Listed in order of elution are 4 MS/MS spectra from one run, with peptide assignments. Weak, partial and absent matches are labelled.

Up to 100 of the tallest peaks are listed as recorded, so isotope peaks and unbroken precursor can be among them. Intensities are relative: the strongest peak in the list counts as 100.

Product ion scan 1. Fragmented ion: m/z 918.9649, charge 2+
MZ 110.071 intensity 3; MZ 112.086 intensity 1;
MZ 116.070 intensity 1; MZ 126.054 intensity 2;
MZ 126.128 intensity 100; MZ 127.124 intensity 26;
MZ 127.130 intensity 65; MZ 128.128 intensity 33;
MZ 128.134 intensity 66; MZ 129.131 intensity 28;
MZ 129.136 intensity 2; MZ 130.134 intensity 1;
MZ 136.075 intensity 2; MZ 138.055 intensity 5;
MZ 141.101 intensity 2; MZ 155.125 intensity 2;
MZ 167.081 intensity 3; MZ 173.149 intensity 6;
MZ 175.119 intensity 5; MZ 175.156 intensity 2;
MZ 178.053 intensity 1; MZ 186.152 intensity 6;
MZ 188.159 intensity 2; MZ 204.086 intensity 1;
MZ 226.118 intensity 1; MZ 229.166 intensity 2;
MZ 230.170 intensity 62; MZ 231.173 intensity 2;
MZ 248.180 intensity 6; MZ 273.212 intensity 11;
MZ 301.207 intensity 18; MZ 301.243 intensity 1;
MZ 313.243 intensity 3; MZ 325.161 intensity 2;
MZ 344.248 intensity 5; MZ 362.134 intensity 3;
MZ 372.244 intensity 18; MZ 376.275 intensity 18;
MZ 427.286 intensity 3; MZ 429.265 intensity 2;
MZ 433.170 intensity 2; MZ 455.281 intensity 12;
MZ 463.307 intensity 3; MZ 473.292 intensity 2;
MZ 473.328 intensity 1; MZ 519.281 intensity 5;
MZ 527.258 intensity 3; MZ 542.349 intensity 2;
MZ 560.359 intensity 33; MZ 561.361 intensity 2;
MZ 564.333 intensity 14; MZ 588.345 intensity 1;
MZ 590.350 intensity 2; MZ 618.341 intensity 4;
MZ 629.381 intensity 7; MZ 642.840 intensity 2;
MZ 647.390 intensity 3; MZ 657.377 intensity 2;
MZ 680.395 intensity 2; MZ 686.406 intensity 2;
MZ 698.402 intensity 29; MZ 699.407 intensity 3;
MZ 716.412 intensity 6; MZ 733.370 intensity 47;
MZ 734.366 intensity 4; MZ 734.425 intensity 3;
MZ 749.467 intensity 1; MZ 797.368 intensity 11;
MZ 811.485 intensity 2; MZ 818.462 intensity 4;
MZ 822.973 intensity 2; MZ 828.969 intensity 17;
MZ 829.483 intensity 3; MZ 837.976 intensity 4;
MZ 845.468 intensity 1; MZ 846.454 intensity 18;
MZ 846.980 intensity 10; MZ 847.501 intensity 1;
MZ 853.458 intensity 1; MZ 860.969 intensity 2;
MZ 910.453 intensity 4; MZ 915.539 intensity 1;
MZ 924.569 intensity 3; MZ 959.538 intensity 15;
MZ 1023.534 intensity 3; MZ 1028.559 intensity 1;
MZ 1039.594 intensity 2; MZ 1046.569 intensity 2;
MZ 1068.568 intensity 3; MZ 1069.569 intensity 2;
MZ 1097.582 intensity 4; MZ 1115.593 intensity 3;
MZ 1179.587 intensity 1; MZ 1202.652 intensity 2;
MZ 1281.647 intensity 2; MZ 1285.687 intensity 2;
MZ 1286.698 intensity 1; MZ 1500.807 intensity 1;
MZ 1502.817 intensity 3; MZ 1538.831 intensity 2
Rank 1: [TMT6plex]-AAM[Oxidation]YDIIS[Phospho]SPSK[TMT6plex] 80%; [TMT6plex]-AAM[Oxidation]YDIISS[Phospho]PSK[TMT6plex] 20%
Ion assignments, assuming the first: tag reporter at 126.128, tag reporter at 127.124, tag reporter at 127.130, tag reporter at 128.128, tag reporter at 128.134, tag reporter at 129.131, tag reporter at 129.136, tag reporter at 130.134, imm Y at 136.075, whole tag at 230.170, whole tag iso1 at 231.173, a1 at 273.212, b1 at 301.207, a2 at 344.248, b2 at 372.244, y1 at 376.275, b3-CH4SO at 455.281, y2 at 463.307, b3 at 519.281, y3-H2O at 542.349, y3 at 560.359, y3 iso1 at 561.361, b4-CH4SO at 618.341, y4-H2O at 629.381, y4 at 647.390, y5-H3PO4 at 716.412, b5-CH4SO at 733.370, b5 at 797.368, b6-CH4SO at 846.454, b6 at 910.453, b7-CH4SO at 959.538, b7 at 1023.534, b9-H3PO4 at 1179.587

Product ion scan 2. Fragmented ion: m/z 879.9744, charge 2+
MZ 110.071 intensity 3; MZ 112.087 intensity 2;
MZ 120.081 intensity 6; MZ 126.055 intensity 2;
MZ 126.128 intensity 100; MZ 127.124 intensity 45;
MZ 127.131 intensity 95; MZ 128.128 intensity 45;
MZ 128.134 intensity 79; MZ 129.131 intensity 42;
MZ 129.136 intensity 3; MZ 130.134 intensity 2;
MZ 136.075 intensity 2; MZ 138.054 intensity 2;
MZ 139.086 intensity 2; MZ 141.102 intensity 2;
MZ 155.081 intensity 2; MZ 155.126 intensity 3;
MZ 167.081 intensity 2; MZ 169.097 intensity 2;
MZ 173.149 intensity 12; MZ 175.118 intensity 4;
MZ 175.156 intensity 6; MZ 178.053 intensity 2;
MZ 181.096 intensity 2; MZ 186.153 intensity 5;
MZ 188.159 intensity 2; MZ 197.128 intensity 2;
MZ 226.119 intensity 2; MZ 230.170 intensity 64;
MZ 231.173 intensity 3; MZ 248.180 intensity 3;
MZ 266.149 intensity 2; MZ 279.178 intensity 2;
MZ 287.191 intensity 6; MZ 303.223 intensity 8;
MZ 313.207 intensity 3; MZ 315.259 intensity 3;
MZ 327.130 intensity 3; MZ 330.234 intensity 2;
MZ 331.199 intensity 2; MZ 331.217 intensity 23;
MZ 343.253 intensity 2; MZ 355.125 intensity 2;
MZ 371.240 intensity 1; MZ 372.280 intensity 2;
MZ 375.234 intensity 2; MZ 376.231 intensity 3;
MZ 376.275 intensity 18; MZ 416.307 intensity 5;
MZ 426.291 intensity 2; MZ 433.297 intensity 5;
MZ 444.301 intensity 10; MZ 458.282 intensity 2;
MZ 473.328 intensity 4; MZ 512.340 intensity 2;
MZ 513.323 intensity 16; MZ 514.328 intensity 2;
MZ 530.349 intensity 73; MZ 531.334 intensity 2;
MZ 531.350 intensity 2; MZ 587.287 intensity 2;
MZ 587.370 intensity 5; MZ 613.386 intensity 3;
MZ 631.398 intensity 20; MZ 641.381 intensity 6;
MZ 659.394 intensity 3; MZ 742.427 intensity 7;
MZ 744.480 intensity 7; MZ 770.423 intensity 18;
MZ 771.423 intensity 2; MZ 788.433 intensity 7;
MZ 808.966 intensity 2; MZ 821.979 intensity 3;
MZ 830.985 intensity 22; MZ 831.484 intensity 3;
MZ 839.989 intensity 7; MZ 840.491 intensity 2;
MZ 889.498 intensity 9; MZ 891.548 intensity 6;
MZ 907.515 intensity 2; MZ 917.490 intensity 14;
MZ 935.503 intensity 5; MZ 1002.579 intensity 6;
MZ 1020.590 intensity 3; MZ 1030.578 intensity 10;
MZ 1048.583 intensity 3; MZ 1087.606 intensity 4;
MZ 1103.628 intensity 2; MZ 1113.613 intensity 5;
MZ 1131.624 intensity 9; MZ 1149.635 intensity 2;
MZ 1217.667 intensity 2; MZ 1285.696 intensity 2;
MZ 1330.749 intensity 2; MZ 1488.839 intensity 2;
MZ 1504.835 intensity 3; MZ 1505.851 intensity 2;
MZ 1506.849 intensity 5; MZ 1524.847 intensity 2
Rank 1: [TMT6plex]-TIS[Phospho]QEFLTPGK[TMT6plex] 99%
Order not fixed by the main ion series: S3-Q4
Ion assignments: imm F at 120.081, tag reporter at 126.128, tag reporter at 127.124, tag reporter at 127.131, tag reporter at 128.128, tag reporter at 128.134, tag reporter at 129.131, tag reporter at 129.136, tag reporter at 130.134, PG internal at 155.081, whole tag at 230.170, whole tag iso1 at 231.173, a1 at 303.223, b1 at 331.217, y1 at 376.275, a2 at 416.307, b2-H2O at 426.291, y2 at 433.297, b2 at 444.301, y3-H2O at 512.340, b3-H3PO4 at 513.323, b3-H3PO4 iso1 at 514.328, y3 at 530.349, y3 iso1 at 531.350, y4-H2O at 613.386, y4 at 631.398, b4-H3PO4 at 641.381, y5 at 744.480, b5-H3PO4 at 770.423, b5-H3PO4 iso1 at 771.423, prec-H3PO4++ at 830.985, prec-H3PO4++ iso1 at 831.484, y6 at 891.548, b6-H3PO4 at 917.490, y7-H2O at 1002.579, y7 at 1020.590, b7-H3PO4 at 1030.578, b8-H3PO4 at 1131.624, y9-H3PO4 at 1217.667, b10-H3PO4 at 1285.696, y10-H3PO4 at 1330.749

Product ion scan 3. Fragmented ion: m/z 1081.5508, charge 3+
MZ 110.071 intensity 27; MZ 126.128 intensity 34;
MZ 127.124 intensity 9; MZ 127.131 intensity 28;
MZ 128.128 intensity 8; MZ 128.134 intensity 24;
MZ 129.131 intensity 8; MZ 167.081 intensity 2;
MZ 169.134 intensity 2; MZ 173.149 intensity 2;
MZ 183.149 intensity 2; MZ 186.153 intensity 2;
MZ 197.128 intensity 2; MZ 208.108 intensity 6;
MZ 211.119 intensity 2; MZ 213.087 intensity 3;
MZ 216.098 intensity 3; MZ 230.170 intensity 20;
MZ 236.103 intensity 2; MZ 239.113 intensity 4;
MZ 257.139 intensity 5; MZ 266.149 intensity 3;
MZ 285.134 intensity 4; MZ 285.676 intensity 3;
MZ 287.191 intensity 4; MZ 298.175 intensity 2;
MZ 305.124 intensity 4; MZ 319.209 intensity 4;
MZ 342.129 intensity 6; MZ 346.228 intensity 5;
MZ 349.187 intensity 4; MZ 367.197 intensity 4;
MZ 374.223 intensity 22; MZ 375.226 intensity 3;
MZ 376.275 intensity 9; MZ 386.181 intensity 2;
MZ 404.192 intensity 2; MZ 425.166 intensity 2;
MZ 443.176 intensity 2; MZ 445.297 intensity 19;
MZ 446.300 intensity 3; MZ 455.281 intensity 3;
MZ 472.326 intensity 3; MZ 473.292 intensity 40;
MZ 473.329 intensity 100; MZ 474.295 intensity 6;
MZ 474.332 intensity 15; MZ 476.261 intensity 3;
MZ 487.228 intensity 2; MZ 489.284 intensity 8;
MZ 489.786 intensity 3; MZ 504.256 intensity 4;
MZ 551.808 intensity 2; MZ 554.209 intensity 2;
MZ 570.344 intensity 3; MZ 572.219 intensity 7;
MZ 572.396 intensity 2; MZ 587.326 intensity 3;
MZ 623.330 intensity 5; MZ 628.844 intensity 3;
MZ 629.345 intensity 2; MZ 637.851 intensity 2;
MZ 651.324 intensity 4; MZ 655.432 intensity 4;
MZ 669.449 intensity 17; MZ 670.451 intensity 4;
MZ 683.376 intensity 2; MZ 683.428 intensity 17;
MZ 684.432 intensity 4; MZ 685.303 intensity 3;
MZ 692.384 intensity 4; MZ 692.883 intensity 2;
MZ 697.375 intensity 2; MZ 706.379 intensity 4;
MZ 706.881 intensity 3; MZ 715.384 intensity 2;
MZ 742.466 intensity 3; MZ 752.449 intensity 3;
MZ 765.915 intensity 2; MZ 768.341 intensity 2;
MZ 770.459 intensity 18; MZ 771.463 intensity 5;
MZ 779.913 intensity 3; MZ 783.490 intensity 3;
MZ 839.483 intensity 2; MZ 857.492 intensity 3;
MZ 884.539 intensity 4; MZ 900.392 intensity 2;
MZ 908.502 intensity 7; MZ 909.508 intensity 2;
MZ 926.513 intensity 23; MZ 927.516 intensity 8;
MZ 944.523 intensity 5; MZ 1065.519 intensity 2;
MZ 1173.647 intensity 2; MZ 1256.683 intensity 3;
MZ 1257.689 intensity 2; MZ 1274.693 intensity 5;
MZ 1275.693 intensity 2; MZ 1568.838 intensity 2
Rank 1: [TMT6plex]-GSVPLSSSPPAT[Phospho]HFPDETEITNPVPK[TMT6plex] 80%; [TMT6plex]-GSVPLSSS[Phospho]PPATHFPDETEITNPVPK[TMT6plex] 15%
Ion assignments, assuming the first: imm H at 110.071, tag reporter at 126.128, tag reporter at 127.124, tag reporter at 127.131, tag reporter at 128.128, tag reporter at 128.134, tag reporter at 129.131, VP-CO internal at 169.134, VP internal at 197.128, PD internal at 213.087, TN internal at 216.098, whole tag at 230.170, HF-CO internal at 257.139, PPA internal at 266.149, HF internal at 285.134, b1 at 287.191, PLS internal at 298.175, PDE internal at 342.129, a2 at 346.228, b2 at 374.223, b2 iso1 at 375.226, y1 at 376.275, PDET internal at 443.176, a3 at 445.297, a3 iso1 at 446.300, b3-H2O at 455.281, b3 at 473.292, y2 at 473.329, b3 iso1 at 474.295, y2 iso1 at 474.332, b4 at 570.344, PDETE internal at 572.219, y3 at 572.396, a5 at 655.432, y4 at 669.449, y4 iso1 at 670.451, b5 at 683.428, b5 iso1 at 684.432, PDETEI internal at 685.303, b13-H3PO4++ at 715.384, a6 at 742.466, b6-H2O at 752.449, b6 at 770.459, b6 iso1 at 771.463, y5 at 783.490, b7-H2O at 839.483, b7 at 857.492, y6 at 884.539, b8-H2O at 926.513, b8-H2O iso1 at 927.516, b8 at 944.523, y12 at 1568.838

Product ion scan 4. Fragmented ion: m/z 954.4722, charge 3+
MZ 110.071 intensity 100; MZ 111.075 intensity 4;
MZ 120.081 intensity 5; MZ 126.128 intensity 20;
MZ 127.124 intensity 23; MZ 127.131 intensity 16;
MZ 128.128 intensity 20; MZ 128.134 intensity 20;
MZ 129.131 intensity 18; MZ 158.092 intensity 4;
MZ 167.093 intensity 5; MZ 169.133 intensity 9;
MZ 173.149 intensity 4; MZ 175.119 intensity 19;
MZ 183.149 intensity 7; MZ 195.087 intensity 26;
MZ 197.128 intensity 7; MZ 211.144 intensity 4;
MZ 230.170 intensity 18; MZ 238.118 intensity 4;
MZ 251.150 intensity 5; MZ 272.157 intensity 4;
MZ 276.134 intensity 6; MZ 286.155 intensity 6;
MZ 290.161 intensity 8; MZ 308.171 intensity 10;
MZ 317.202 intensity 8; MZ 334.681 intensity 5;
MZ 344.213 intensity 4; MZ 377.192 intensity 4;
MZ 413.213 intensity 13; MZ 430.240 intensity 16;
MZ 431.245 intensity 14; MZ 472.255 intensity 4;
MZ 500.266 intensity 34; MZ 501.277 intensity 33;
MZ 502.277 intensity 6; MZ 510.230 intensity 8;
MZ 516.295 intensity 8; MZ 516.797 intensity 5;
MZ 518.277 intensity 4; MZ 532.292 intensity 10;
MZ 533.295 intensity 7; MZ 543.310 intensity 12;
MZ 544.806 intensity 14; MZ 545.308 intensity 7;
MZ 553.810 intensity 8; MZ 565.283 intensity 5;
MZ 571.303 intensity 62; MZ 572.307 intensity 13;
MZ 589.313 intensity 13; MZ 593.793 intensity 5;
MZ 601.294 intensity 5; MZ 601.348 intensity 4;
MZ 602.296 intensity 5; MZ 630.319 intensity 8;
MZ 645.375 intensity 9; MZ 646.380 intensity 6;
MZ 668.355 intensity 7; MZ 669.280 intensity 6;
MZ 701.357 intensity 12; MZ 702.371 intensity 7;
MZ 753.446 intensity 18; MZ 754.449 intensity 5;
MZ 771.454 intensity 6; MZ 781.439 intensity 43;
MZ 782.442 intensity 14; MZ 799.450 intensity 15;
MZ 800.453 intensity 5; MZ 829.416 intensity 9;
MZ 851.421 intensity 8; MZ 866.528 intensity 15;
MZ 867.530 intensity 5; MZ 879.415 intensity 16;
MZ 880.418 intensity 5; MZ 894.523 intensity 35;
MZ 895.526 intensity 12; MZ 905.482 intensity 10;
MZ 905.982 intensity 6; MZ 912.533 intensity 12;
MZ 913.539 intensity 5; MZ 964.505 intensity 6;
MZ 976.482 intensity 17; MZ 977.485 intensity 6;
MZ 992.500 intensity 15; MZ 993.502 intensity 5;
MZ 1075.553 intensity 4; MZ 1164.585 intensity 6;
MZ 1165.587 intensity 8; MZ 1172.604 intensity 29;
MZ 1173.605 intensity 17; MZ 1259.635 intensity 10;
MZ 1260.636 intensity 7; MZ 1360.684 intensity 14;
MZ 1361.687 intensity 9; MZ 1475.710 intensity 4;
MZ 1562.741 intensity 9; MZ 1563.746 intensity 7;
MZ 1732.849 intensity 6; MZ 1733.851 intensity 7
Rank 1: [TMT6plex]-SNS[Phospho]APLIHGLSDTSPVFQAEAPSAR 90%; [TMT6plex]-S[Phospho]NSAPLIHGLSDTSPVFQAEAPSAR 10%
Order not fixed by the main ion series: N2-A4, P5-L6, P22-A24
Ion assignments, assuming the first: imm H at 110.071, imm H iso1 at 111.075, imm F at 120.081, tag reporter at 126.128, tag reporter at 127.124, tag reporter at 127.131, tag reporter at 128.128, tag reporter at 128.134, tag reporter at 129.131, y1-NH3 at 158.092, HG-CO internal at 167.093, PV-CO internal at 169.133, y1 at 175.119, PL-CO internal at 183.149, HG internal at 195.087, PV internal at 197.128, PL internal at 211.144, whole tag at 230.170, IH internal at 251.150, FQ internal at 276.134, IHG internal at 308.171, b1 at 317.202, y4-NH3 at 413.213, y4 at 430.240, PVFQ internal at 472.255, b3-H3PO4 at 500.266, y5 at 501.277, y5 iso1 at 502.277, b8-H3PO4++ at 516.295, b8-H3PO4++ iso1 at 516.797, b9-H3PO4++ at 544.806, b9-H3PO4++ iso1 at 545.308, b8++ at 565.283, b4-H3PO4 at 571.303, b4-H3PO4 iso1 at 572.307, b9++ at 593.793, b10-H3PO4++ at 601.348, y6 at 630.319, b5-H3PO4 at 668.355, b4 at 669.280, y7 at 701.357, b12-H3PO4++ at 702.371, b6-H3PO4 at 781.439, b6-H3PO4 iso1 at 782.442, y8 at 829.416, a6 at 851.421, b6 at 879.415, b6 iso1 at 880.418, b7-H3PO4 at 894.523, b7-H3PO4 iso1 at 895.526, a7 at 964.505, y9 at 976.482, y9 iso1 at 977.485, b7 at 992.500, b7 iso1 at 993.502, y10 at 1075.553, y11 at 1172.604, y11 iso1 at 1173.605, y12 at 1259.635, y12 iso1 at 1260.636, y13 at 1360.684, y13 iso1 at 1361.687, y14 at 1475.710, y15 at 1562.741, y15 iso1 at 1563.746, y17 at 1732.849, y17 iso1 at 1733.851

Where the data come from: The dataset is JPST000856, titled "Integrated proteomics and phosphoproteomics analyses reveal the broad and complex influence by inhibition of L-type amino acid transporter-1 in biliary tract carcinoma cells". Biological source: Homo sapiens. Recorded for this sample: strain: HuCCT1; material: biliary tract cancer cells; extract: IMAC phosphopeptide enrichment. The protease here was trypsin. Data were collected on Q Exactive.